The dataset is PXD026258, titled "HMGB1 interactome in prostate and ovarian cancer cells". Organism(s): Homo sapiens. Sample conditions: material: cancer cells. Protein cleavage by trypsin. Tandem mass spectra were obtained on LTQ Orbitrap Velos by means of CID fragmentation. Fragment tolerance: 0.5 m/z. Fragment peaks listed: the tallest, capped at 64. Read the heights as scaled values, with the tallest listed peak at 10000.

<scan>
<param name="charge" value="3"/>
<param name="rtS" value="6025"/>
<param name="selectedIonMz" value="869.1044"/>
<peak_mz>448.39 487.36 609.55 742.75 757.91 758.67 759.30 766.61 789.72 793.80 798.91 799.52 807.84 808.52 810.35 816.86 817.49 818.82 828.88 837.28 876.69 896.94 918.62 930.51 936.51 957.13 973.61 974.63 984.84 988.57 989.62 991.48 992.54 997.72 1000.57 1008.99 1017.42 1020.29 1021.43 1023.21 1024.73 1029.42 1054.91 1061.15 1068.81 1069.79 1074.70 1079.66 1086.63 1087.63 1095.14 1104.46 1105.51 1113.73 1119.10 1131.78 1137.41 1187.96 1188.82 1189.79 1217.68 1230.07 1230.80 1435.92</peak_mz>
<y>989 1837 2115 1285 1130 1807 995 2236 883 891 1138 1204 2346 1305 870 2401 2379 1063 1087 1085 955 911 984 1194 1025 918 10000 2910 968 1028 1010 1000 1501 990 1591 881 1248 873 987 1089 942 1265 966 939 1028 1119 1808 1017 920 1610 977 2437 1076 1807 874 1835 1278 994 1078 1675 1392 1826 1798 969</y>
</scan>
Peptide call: QWSEGQQFLLEQGTPSDILGMLK [90%]
Precursor mass error: +0.8 ppm
Source protein: Protein AF-10 (MLLT10, P55197)
Position in protein: 723-745
Taxon: Homo sapiens
Residues the ladder does not order: Q1-F8, E11-Q12, S16-I18, G20-K23
Peaks accounted for: y4+ 448.39 | b13++ 766.61 | b14++ 816.86 | y8+ 876.69 | y9+ 973.61 | y9+ 13C 974.63 | b8+ 991.48 | b18++ 1023.21 | y10+ 1074.70 | b19++ 1079.66 | y11+ 1131.78 | b10+ 1217.68